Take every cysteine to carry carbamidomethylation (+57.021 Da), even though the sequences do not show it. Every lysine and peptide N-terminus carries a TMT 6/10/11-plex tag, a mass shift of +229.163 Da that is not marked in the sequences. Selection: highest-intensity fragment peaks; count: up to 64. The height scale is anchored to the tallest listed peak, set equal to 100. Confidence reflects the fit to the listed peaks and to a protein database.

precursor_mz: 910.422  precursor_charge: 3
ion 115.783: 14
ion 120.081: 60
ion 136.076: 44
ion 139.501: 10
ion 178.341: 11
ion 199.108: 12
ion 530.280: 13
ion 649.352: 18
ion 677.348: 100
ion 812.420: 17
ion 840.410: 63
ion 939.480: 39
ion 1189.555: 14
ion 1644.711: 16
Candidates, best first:
1. ADNFYVFPENNFDELFEAYR (prob. 90%)
PTMs: only the fixed ones; Molecular formula: C125[13C]4H174N27[15N]O38; Calculated mass: 2728.2648 Da; Share of listed intensity explained: 85%; Cleavages seen: 5 of 19; From protein: All-trans-retinol 13,14-reductase (retsat.1, A0JMQ8); Protein's organism: Danio rerio; Observed mass: 2728.244 Da; Order taken from the database: A1-N3, F7-N11, F12-R20
Labelled peaks:
| m/z | ion |
|---|---|
| 1189.555 | y9 |
| 530.280 | b3 |
| 677.348 | b4 |
| 840.410 | b5 |
| 939.480 | b6 |
| 649.352 | a4 |
| 812.420 | a5 |
| 120.081 | imm F |
| 136.076 | imm Y |

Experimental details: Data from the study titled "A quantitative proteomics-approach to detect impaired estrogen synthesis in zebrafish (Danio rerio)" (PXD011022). Material from Danio rerio was analysed. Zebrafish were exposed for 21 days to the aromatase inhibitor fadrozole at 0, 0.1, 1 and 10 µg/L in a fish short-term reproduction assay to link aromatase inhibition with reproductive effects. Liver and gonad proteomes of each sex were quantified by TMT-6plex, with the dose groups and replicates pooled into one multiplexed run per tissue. The protease here was trypsin. For these measurements the instrument was Q Exactive.